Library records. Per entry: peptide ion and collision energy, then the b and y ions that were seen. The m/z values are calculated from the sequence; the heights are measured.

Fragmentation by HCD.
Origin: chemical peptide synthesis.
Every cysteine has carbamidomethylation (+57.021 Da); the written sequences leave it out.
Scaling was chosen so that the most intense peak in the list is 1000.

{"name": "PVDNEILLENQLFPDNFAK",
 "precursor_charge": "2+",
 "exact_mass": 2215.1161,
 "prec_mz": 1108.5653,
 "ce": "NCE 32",
 "mz": [147.113, 197.128, 218.150, 312.155, 365.218, 426.198, 479.261, 540.280, 555.241, 594.288, 668.325, 691.341, 781.409, 838.409, 894.493, 951.493, 1023.536, 1079.552, 1137.579, 1193.595, 1265.637, 1322.638, 1378.721, 1435.722, 1525.790, 1548.806, 1661.890, 1790.932, 1904.975],
 "intensity": [27, 81, 48, 193, 62, 137, 183, 6, 535, 40, 298, 1000, 137, 286, 45, 91, 34, 31, 16, 106, 25, 141, 17, 153, 8, 146, 39, 9, 6],
 "ion": ["y1", "b2", "y2", "b3", "y3", "b4", "y4", "y9(2+)", "b5", "y5", "b6", "y6", "b7", "y7", "b8", "y8", "b9", "y9", "b10", "y10", "b11", "y11", "b12", "y12", "b13", "y13", "y14", "y15", "y16"]}

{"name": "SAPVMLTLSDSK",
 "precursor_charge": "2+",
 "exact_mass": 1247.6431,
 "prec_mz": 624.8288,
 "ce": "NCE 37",
 "mz": [147.113, 159.076, 234.145, 256.129, 349.172, 355.198, 436.204, 545.794, 549.288, 581.313, 650.336, 763.420, 894.460, 993.529, 1090.581],
 "intensity": [103, 121, 501, 149, 169, 45, 428, 71, 274, 11, 517, 460, 1000, 305, 120],
 "ion": ["y1", "b2", "y2", "b3", "y3", "b4", "y4", "y10(2+)", "y5", "y11(2+)", "y6", "y7", "y8", "y9", "y10"]}

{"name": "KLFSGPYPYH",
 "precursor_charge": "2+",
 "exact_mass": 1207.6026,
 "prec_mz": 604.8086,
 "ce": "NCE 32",
 "mz": [156.077, 242.186, 315.684, 319.140, 338.658, 367.169, 389.255, 397.216, 416.193, 445.742, 476.287, 484.219, 533.308, 579.256, 630.361, 676.309, 733.330, 793.424, 820.362, 890.477, 967.431, 1053.540, 1080.515],
 "intensity": [1000, 95, 8, 143, 10, 9, 66, 5, 838, 9, 35, 13, 63, 59, 15, 119, 224, 236, 285, 27, 495, 178, 205],
 "ion": ["y1", "b2", "b6(2+)", "y2", "y5(2+)", "y6(2+)", "b3", "b7(2+)", "y3", "b8(2+)", "b4", "y8(2+)", "b5", "y4", "b6", "y5", "y6", "b7", "y7", "b8", "y8", "b9", "y9"]}

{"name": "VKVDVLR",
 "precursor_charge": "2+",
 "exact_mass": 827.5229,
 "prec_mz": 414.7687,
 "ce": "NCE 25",
 "mz": [175.119, 228.171, 271.171, 288.203, 301.187, 327.239, 365.235, 387.271, 442.266, 502.298, 541.334, 601.367, 654.419, 729.462],
 "intensity": [23, 145, 6, 10, 1, 43, 394, 86, 13, 215, 2, 1000, 5, 67],
 "ion": ["y1", "b2", "b5(2+)", "y2", "y5(2+)", "b3", "y6(2+)", "y3", "b4", "y4", "b5", "y5", "b6", "y6"]}

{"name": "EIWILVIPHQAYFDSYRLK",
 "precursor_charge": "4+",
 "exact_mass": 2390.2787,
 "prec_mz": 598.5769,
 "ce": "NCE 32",
 "mz": [147.113, 243.134, 260.197, 333.700, 391.214, 416.298, 429.213, 464.748, 476.574, 508.925, 542.297, 546.280, 546.619, 579.361, 579.642, 581.798, 617.337, 645.828, 655.031, 655.381, 666.393, 711.370, 714.357, 762.883, 781.420, 819.425, 868.960, 925.502, 928.489, 982.044, 1091.552, 1162.589, 1290.648, 1427.707, 1524.759],
 "intensity": [31, 119, 38, 81, 16, 14, 67, 25, 82, 209, 27, 14, 65, 33, 13, 16, 55, 35, 4, 11, 133, 28, 230, 1000, 102, 214, 155, 179, 74, 31, 54, 76, 77, 14, 37],
 "ion": ["y1", "b2", "y2", "y5(2+)", "y6(2+)", "y3", "b3", "y7(2+)", "y11(3+)", "y12(3+)", "b4", "y8(2+)", "y13(3+)", "y4", "y14(3+)", "y9(2+)", "y15(3+)", "y10(2+)", "y16(3+)", "b5", "y5", "b17(3+)", "y11(2+)", "y12(2+)", "y6", "y13(2+)", "y14(2+)", "y15(2+)", "y7", "y16(2+)", "y8", "y9", "y10", "y11", "y12"]}

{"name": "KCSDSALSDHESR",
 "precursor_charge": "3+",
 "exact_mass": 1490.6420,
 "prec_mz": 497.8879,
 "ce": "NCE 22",
 "mz": [262.151, 264.630, 365.659, 391.194, 422.201, 501.236, 528.253, 558.749, 602.265, 615.756, 643.279, 649.261, 682.281, 730.311, 762.345, 964.404],
 "intensity": [98, 167, 138, 37, 32, 53, 42, 36, 303, 177, 91, 181, 1000, 174, 45, 48],
 "ion": ["y2", "y4(2+)", "y6(2+)", "y3", "y7(2+)", "y9(2+)", "y4", "y10(2+)", "y11(2+)", "b11(2+)", "y5", "b6", "y12(2+)", "y6", "b7", "b9"]}

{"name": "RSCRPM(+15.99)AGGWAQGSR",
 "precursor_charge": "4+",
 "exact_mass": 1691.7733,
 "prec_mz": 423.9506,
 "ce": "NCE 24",
 "mz": [175.119, 224.119, 259.638, 262.151, 319.172, 392.511, 402.684, 416.190, 438.202, 447.231, 466.713, 495.224, 518.268, 567.261, 588.263, 623.782, 687.811],
 "intensity": [69, 48, 48, 54, 710, 85, 9, 18, 7, 533, 26, 363, 112, 9, 1000, 528, 12],
 "ion": ["y1", "y4(2+)", "y5(2+)", "y2", "y3", "b10(3+)", "b6(2+)", "b11(3+)", "b7(2+)", "y4", "b8(2+)", "b9(2+)", "y5", "y11(2+)", "b10(2+)", "b11(2+)", "b12(2+)"]}

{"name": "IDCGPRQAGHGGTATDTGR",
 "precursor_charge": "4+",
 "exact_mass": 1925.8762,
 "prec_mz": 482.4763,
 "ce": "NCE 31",
 "mz": [175.119, 229.118, 232.140, 333.188, 448.215, 478.224, 486.728, 513.585, 549.263, 566.929, 605.271, 620.300, 654.299, 721.348, 778.369, 835.390],
 "intensity": [35, 58, 37, 212, 156, 85, 42, 57, 94, 510, 1000, 81, 40, 46, 68, 146],
 "ion": ["y1", "b2", "y2", "y3", "y4", "b9(2+)", "y10(2+)", "y16(3+)", "y5", "y17(3+)", "y18(3+)", "y6", "b13(2+)", "y7", "y8", "y9"]}